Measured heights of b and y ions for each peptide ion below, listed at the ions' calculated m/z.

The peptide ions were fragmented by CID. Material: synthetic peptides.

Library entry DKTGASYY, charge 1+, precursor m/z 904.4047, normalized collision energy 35
345.145 8 y2
402.198 5 b4
432.177 3 y3
473.235 22 b5
503.214 1 y4
560.235 29 y5
661.283 32 y6
723.331 100 b7
789.378 40 y7

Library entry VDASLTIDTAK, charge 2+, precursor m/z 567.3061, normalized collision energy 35
215.103 23 b2
286.140 12 b3
319.198 7 y3
373.172 9 b4
434.225 23 y4
460.258 6 y9++
486.256 34 b5
517.772 2 y10++
547.309 29 y5
587.304 5 b6
648.356 100 y6
700.388 6 b7
761.440 47 y7
815.415 6 b8
848.472 37 y8
916.462 2 b9
919.509 62 y9
987.499 1 b10
1034.536 8 y10

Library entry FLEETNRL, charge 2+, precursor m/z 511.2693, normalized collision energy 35
261.160 36 b2
288.203 2 y2
381.193 3 y6++
390.202 12 b3
402.246 10 y3
437.735 5 y7++
445.722 18 b7++
503.294 23 y4
519.245 5 b4
620.293 3 b5
632.336 31 y5
761.379 100 y6
874.463 4 y7
890.437 2 b7

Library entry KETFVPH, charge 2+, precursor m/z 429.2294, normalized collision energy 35
156.077 31 y1
253.130 100 y2
253.634 10 b4++
258.145 13 b2
300.661 2 y5++
352.198 11 y3
359.193 4 b3
499.266 8 y4
506.261 5 b4
600.314 50 y5
605.329 55 b5
702.382 27 b6
729.357 60 y6

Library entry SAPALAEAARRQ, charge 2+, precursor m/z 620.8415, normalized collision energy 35
256.129 7 b3
303.178 16 y2
327.166 12 b4
365.701 3 y6++
401.220 7 y7++
440.250 12 b5
457.762 13 y8++
459.279 5 y3
469.756 5 b10++
493.281 20 y9++
511.287 26 b6
530.316 7 y4
541.807 100 y10++
547.807 76 b11++
577.325 26 y11++
601.353 47 y5
640.330 4 b7
711.367 4 b8
730.395 9 y6
782.404 5 b9
801.433 22 y7
914.517 5 y8
938.505 16 b10
985.554 4 y9
1082.607 4 y10
1094.607 14 b11

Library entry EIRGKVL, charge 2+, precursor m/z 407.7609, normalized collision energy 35
132.102 4 y1
231.170 9 y2
286.698 1 y5++
342.214 51 b6++
343.240 43 y6++
399.235 100 b3
572.388 3 y5
584.352 22 b5
683.420 11 b6

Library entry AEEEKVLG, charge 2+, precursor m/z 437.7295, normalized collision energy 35
189.123 16 y2
201.087 47 b2
288.192 1 y3
330.130 10 b3
337.690 5 y6++
343.671 4 b6++
400.213 96 b7++
402.211 6 y7++
416.287 44 y4
459.172 6 b4
545.329 17 y5
587.267 5 b5
674.372 100 y6
686.336 54 b6
799.420 9 b7

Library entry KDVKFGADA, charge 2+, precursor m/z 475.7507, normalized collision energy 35
205.082 11 y2
244.129 12 b2
276.119 3 y3
333.140 2 y4
343.198 11 b3
373.713 5 b7++
431.227 74 b8++
471.293 3 b4
480.209 3 y5
608.304 14 y6
618.361 18 b5
675.382 2 b6
707.372 43 y7
746.420 8 b7
822.399 100 y8

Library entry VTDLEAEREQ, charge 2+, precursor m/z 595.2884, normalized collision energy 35
201.123 14 b2
276.119 7 y2
316.150 25 b3
429.234 36 b4
432.220 54 y3
457.733 11 b8++
495.230 7 y8++
522.254 68 b9++
545.754 11 y9++
558.277 61 b5
561.263 50 y4
629.314 29 b6
632.300 100 y5
758.357 39 b7
761.342 96 y6
874.427 21 y7
914.458 50 b8
989.453 57 y8
1043.500 86 b9
1090.501 4 y9

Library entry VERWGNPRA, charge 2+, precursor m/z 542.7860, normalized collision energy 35
229.118 7 b2
246.156 1 y2
257.640 3 y5++
286.153 2 b4++
314.664 1 b5++
343.209 10 y3
371.685 3 b6++
385.219 21 b3
420.212 9 b7++
428.730 100 y7++
457.252 9 y4
493.252 10 y8++
498.262 88 b8++
514.273 33 y5
571.299 3 b4
628.320 5 b5
700.353 34 y6
742.363 36 b6
839.416 12 b7
856.454 1 y7